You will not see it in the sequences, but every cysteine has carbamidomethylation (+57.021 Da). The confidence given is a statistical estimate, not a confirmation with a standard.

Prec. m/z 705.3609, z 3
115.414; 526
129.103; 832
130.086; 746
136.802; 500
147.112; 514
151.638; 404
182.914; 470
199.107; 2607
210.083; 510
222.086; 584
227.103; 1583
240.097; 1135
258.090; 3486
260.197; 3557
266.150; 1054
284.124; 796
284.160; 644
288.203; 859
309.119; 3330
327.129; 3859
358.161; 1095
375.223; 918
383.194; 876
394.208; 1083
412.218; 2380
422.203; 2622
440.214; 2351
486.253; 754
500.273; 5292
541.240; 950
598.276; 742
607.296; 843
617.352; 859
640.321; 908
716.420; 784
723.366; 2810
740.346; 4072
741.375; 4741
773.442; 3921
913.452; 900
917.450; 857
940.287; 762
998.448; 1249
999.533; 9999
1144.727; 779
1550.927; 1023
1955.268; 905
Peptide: EQSLPSVMGSVPEGVLEDIK
Assignment confidence: 0.90
Runners-up: none in contention
Modified residues: none
Elemental formula: C91H152N22O33S
Cleavages seen: 8 of 19
Protein match: Actin-related protein 10 (ACTR10, Q9NZ32)
Residues: 192-211
Residues the ladder does not order: E1-V7, M8-V11, P12-E13, L16-E17
Assignments: 129.103 = y1-H2O; 130.086 = y1-NH3; 147.112 = y1; 199.107 = internal PE-CO; 227.103 = internal PE; 240.097 = b2-H2O; 260.197 = y2; 266.150 = internal PSV-H2O; 284.124 = internal PEG; 284.160 = internal PSV; 327.129 = b3-H2O; 358.161 = internal LED; 375.223 = y3; 383.194 = internal VPEG; 440.214 = b4-H2O; 486.253 = y4-H2O; 500.273 = y9++; 617.352 = y5; 716.420 = y6; 723.366 = b7-H2O; 741.375 = b7; 773.442 = y7; 998.448 = b10-H2O; 999.533 = y9

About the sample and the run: This sample is of Homo sapiens origin. The sample was digested using trypsin. Dissociation method: HCD.